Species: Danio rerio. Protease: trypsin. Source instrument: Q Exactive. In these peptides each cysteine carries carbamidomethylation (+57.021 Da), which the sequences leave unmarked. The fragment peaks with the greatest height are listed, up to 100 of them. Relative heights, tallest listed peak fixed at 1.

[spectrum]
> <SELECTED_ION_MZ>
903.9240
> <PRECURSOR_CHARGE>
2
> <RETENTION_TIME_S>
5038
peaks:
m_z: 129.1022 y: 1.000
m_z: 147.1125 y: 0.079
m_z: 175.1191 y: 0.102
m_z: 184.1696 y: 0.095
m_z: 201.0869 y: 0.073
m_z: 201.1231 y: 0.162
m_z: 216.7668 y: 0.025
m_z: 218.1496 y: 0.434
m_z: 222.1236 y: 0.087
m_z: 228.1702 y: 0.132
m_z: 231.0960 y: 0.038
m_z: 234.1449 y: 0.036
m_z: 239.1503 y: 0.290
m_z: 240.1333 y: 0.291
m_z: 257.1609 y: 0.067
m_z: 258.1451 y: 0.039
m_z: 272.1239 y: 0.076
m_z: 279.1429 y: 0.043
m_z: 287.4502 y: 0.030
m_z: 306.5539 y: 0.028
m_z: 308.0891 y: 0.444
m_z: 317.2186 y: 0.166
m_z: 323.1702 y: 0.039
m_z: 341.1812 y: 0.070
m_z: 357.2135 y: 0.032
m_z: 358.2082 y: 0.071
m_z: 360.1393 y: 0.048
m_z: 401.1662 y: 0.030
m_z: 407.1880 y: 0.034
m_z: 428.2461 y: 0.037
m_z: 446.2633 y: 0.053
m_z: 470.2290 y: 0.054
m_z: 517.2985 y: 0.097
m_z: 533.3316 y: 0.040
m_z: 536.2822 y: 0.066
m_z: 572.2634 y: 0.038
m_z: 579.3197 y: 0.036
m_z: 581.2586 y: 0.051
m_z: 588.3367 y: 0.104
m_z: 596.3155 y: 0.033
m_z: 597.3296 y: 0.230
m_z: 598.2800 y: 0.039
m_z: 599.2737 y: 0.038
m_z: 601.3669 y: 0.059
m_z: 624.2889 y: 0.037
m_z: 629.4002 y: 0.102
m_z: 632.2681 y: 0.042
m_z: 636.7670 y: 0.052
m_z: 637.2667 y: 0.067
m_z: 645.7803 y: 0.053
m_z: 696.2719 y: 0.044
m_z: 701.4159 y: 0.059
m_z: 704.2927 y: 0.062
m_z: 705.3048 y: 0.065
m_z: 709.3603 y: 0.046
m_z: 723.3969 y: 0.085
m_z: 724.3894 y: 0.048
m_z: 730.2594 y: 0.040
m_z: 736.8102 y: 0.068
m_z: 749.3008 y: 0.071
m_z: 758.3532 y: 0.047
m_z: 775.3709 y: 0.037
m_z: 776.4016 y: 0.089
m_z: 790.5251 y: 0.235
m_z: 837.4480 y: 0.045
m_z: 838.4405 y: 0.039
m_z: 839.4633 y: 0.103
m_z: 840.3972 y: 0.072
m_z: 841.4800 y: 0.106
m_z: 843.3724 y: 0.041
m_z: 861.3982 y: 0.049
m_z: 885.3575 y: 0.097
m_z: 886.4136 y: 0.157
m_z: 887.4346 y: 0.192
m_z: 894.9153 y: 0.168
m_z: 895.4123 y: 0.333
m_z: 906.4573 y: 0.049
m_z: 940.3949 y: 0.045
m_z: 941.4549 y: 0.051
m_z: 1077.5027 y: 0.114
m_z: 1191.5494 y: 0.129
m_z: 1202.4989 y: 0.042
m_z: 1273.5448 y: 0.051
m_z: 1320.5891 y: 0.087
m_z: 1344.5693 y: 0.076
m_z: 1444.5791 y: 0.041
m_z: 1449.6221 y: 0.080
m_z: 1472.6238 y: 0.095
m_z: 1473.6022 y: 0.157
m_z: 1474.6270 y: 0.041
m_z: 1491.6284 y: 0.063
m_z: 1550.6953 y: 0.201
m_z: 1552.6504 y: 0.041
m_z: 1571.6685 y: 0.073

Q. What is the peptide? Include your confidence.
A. QKTEENGDSTEAAEVKA
Chance of being right: 0.99
Competing matches: none

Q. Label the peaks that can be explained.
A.
ion	m/z
y2	218.1496
y3	317.2186
y4	446.2633
y5	517.2985
y6	588.3367
y11	1077.5027
y12	1191.5494
y13	1320.5891
y14	1449.6221
y15	1550.6953
b2	257.1609
b3	358.2082
b12(2+)	645.7803
y2-17	201.1231
y4-18	428.2461
y9-18	887.4346
b2-18	239.1503
b2-17	240.1333
b3-17	341.1812
b4-17	470.2290
b5-18	598.2800
b5-17	599.2737
b8-17	885.3575
b12-18(2+)	636.7670
b12-17(2+)	637.2667
b13-17	1344.5693
b14-18	1472.6238
b14-17	1473.6022
b14-18(2+)	736.8102
b15-18	1571.6685
p-18(2+)	894.9153
p-17(2+)	895.4123
int EA	201.0869
int VK	228.1702
int TE	231.0960
int EAA	272.1239
int EVK	357.2135
int TEE	360.1393
int EAAE	401.1662